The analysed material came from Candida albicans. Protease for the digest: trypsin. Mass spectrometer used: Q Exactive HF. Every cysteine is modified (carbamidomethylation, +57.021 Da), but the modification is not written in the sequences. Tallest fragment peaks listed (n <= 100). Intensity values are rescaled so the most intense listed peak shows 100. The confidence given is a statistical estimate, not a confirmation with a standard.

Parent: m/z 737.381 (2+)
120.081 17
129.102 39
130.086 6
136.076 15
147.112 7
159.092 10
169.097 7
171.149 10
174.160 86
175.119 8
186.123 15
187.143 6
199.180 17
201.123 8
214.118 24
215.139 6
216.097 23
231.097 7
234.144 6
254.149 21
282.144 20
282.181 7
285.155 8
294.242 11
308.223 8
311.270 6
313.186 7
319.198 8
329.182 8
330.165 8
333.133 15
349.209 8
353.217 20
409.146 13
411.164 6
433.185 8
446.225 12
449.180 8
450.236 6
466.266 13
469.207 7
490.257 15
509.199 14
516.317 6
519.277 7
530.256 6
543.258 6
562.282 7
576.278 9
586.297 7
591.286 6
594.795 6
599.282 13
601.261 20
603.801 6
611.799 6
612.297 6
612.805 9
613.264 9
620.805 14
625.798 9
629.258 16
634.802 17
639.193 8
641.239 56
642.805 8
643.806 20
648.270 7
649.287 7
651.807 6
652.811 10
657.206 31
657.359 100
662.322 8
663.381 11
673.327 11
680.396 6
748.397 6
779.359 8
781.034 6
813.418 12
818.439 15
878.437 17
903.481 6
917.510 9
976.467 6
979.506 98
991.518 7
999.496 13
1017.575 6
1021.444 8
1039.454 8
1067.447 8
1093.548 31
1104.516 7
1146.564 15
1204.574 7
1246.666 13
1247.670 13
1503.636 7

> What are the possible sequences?
(-17.03)-QAVVNPSDTLFATK
Confidence: 0.99
Alternative assignments: nothing close

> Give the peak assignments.
120.08  imm. F
129.10  y1-18
130.09  y1-17
147.11  y1
254.15  a3
282.14  b3
319.20  y3
466.27  y4
490.26  y9(2+)
680.40  y6
979.51  y9
1093.55  y10

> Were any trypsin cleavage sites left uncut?
It has none.

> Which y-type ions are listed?
y1, y3, y4, y6, y9 and y10.